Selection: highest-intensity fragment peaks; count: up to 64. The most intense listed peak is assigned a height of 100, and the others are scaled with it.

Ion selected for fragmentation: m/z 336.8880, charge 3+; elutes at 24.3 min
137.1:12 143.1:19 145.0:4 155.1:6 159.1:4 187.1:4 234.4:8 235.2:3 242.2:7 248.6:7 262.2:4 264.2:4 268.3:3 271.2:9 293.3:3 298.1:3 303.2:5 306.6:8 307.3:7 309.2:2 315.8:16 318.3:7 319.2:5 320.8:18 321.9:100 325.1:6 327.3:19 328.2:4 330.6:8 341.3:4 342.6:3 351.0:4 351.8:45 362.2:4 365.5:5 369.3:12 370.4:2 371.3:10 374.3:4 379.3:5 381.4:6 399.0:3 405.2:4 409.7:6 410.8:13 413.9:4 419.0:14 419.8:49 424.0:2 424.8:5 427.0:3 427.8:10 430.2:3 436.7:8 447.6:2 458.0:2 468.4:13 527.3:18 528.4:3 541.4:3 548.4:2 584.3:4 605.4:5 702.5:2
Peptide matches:
1. R[+10.0083]TK[+8.0142]HVTIK[+8.0142]: 98%
Calculated monoisotopic mass: 1007.6450 Da
Error: -2.8 ppm
Cleavages seen: 4 of 7
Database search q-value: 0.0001
Organism: Staphylococcus aureus
Precursor neutral mass: 1007.642 Da
Peak labels:
y1-H2O	137.1
y1	155.1
b4^2	271.2
b5^2	320.8
y3	369.3
y3 13C	370.4
y6^2 or b6^2	371.3
b7-H2O^2	419.0
b7^2	427.8
y4	468.4
b4	541.4
y5	605.4

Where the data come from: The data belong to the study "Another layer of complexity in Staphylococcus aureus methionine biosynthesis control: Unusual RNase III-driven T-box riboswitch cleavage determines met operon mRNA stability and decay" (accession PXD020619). The biological material was derived from Staphylococcus aureus subsp. aureus str. Newman. Digestion enzyme: trypsin. Spectra were acquired by CID fragmentation. The fragment scans are low resolution (about ±0.5 m/z).